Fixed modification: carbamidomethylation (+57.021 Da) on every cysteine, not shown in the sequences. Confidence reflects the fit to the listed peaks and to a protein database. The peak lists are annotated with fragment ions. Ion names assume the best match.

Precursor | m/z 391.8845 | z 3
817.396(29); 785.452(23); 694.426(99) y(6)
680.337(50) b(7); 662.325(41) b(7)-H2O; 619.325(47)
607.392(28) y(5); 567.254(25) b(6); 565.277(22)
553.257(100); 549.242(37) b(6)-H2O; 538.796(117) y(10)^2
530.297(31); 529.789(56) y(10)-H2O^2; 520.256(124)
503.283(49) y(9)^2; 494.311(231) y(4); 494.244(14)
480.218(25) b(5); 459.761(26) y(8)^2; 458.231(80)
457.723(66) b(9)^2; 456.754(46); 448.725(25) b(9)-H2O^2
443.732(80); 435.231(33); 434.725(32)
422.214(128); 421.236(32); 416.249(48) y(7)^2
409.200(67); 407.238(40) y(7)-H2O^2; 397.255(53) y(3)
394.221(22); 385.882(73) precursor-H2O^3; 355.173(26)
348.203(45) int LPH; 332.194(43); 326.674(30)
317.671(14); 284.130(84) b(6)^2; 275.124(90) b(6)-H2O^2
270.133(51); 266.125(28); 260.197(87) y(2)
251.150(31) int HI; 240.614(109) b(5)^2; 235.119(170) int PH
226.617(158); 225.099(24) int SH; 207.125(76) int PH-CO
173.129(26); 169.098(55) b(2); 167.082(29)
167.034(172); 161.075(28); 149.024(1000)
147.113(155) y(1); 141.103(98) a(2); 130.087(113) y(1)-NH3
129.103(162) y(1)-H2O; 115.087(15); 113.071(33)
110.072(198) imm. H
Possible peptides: {"PASSHSLPHIK": "99%"}
Calculated mass: 1172.6302 Da; Precursor mass error: +1.2 ppm; Matched intensity: 50%

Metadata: Species sampled: Homo sapiens. Tandem mass spectra were obtained by HCD.